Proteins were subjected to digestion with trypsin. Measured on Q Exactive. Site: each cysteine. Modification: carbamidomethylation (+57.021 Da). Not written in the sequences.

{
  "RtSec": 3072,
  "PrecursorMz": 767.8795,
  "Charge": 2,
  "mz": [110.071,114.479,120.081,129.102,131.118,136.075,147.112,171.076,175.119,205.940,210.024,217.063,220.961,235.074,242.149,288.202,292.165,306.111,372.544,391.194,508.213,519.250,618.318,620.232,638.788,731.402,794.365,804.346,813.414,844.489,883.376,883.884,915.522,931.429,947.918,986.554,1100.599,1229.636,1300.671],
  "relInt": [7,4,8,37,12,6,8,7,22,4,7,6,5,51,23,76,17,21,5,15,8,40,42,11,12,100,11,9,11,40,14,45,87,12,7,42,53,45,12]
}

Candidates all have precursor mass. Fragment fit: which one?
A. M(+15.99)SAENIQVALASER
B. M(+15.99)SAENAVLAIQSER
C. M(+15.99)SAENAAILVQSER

C fits best. Ion matches (b and y): 8 for A, 11 for B and 15 for C.

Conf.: 0.99
Peak assignments: {"b2-CH4SO": 171.076, "y1": 175.119, "b2-H2O": 217.063, "b2": 235.074, "b3": 306.111, "y3": 391.194, "y4": 519.250, "y5": 618.318, "b6": 620.232, "y6": 731.402, "b8": 804.346, "y7": 844.489, "y8": 915.522, "y9": 986.554, "y10": 1100.599, "y11": 1229.636, "y12": 1300.671}